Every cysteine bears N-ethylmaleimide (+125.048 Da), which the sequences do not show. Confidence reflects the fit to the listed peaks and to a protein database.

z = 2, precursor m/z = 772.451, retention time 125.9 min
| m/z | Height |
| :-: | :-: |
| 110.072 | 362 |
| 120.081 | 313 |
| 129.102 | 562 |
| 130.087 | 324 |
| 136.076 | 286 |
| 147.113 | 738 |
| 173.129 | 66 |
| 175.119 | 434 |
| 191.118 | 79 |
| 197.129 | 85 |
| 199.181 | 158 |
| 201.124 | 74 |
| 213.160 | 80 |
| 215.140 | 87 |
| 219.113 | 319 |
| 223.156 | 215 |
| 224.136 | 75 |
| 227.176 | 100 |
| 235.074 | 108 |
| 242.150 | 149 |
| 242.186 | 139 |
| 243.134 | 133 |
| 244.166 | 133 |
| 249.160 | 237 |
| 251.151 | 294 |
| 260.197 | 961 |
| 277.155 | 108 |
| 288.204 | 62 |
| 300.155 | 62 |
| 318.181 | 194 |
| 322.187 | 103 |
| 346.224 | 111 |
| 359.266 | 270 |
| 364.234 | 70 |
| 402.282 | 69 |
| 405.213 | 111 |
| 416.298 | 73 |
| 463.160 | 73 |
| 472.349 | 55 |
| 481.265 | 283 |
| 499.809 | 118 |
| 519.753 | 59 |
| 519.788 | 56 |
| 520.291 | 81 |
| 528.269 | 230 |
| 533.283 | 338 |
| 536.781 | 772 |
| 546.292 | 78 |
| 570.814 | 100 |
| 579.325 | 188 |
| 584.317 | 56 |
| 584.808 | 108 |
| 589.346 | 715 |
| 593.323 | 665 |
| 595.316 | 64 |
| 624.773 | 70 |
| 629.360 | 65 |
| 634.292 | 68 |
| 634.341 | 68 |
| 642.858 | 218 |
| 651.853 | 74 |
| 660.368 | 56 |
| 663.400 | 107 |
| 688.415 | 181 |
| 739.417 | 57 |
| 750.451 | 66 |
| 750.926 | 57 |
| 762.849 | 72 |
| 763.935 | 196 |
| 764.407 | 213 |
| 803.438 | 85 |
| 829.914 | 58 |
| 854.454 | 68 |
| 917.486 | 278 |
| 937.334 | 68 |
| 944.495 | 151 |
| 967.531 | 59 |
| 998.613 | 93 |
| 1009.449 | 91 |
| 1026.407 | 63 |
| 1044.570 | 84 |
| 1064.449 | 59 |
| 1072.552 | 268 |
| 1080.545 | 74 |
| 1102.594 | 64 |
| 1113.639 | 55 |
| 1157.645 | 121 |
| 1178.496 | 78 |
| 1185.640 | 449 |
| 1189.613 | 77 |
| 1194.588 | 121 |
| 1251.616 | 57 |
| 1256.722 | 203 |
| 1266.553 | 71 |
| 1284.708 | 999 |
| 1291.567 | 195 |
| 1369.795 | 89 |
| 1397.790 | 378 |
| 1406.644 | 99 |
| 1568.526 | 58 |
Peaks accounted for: 147.113 is y1+ +K | 260.197 is y2+ +I | 359.266 is y3+ +V | 472.349 is y4+ +L | 998.613 is y8+ | 499.809 is y8++ | 1113.639 is y9+ +D | 663.400 is y11++ +VL | 219.113 is b2+ +FA | 318.181 is b3+ +V | 546.292 is b5+ +LD | 944.495 is b8+ +RNQ | 1072.552 is b9+ +Q | 536.781 is b9++ | 1185.640 is b10+ +L | 593.323 is b10++ | 1284.708 is b11+ +V | 642.858 is b11++ | 1397.790 is b12+ +I | 129.102 is y1-H2O+ | 130.087 is y1-NH3+ | 242.186 is y2-H2O+ | 528.269 is b9-NH3++ | 584.317 is b10-H2O++ | 584.808 is b10-NH3++ | 634.341 is b11-NH3++ | 191.118 is a2+ | 1157.645 is a10+ | 1369.795 is a12+ | 763.935 is precursor-NH3++ | 213.160 is internal-VL | 242.150 is internal-QL | 120.081 is Imm-F
Top candidate: FAVLDRNQQLVIK
Certainty: very high
Calculated monoisotopic mass: 1542.8882 Da | Share of listed intensity explained: 52% | Bond coverage: 9 of 12 | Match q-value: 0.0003 | Protein match: Coatomer subunit alpha (alphaCOP, O77285) | Location: 426-438 | Species: Drosophila melanogaster | Residues the ladder does not order: F1-A2, R6-Q8

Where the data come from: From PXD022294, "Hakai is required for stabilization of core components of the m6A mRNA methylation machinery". The sample derives from Drosophila melanogaster. Conditions of this sample: strain: S2R+; material: cells; genotype: control knockdown (lacZ dsRNA). Peptides were produced with trypsin as the protease. Recorded with HCD fragmentation (instrument: Q Exactive Plus).